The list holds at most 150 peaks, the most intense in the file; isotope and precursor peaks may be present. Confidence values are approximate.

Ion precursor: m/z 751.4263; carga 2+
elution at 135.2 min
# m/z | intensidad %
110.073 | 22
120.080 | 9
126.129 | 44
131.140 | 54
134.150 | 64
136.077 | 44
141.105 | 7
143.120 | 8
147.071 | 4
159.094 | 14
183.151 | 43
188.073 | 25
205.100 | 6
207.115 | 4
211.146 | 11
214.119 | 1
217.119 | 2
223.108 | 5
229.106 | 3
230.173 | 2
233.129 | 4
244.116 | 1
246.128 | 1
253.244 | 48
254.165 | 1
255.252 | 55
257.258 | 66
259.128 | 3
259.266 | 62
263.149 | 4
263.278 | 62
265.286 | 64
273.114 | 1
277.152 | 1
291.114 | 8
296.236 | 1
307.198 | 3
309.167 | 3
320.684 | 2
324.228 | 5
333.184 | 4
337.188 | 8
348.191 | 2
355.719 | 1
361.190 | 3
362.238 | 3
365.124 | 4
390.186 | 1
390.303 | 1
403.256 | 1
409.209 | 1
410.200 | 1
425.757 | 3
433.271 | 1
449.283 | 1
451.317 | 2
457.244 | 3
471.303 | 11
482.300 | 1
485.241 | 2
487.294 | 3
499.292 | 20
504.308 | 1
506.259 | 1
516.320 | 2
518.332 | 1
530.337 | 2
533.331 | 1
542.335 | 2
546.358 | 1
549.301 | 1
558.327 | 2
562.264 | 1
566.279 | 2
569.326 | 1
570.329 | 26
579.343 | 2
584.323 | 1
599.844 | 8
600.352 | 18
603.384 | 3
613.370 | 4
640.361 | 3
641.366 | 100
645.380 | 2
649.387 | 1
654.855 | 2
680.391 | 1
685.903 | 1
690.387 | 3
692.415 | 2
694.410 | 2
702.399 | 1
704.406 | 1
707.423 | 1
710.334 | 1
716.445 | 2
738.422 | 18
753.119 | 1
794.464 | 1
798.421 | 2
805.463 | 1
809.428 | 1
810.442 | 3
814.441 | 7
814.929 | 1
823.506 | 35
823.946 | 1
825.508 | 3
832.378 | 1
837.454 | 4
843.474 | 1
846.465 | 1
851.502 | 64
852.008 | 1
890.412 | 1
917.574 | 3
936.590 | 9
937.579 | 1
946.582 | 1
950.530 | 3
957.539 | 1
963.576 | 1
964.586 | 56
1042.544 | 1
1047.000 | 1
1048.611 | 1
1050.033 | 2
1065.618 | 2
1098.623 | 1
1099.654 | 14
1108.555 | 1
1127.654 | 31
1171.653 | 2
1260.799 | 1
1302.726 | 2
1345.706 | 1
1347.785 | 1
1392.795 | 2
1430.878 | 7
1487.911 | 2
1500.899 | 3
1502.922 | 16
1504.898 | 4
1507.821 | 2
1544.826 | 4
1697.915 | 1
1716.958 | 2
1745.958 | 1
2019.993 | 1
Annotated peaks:
ion	m/z
y1 +W	205.100
b1 +[+304.2071]-G	362.238
b2 +H	499.292
b3 +A	570.329
b4 +A	641.366
b5 +P	738.422
b6 +I	851.502
b7 +L	964.586
b8 +Y	1127.654
b9^2+ +A	599.844
b10^2+ +V	649.387
b7-H2O	946.582
a2	471.303
a3	542.335
a4	613.370
a6	823.506
a7	936.590
a8	1099.654
PIL internal	324.228
LYA internal	348.191
PILYA internal	558.327
imm(H)	110.073
imm(Y)	136.077
imm(W)	159.094
tag reporter	126.129
tag reporter	131.140
tag reporter	134.150
Ranking: {"[+304.2071]-GHAAPILYAVW": 0.99}
Mods: a TMTpro tag on the N-terminus | Molecular formula: C67[13C]7H109N15[15N]2O16 | Source protein: Transketolase (Tkt, G3GUU5) | Residues: 76-86 | Measured neutral mass: 1500.838 Da | Cleavage: one end was not made by the enzyme

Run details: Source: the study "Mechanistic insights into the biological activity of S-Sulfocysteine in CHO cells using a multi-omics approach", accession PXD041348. The biological material was derived from Cricetulus griseus. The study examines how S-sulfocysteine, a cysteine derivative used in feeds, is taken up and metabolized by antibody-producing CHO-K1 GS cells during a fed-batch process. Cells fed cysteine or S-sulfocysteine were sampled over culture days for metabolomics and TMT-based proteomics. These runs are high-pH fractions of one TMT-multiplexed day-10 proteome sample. Conditions of this sample: run type: fraction series; strain: CHO-K1 GS; material: cells; extract: tryptic peptides, high pH reversed-phase fraction; fraction: fraction 4. Digestion: trypsin. For these measurements the instrument was timsTOF Pro.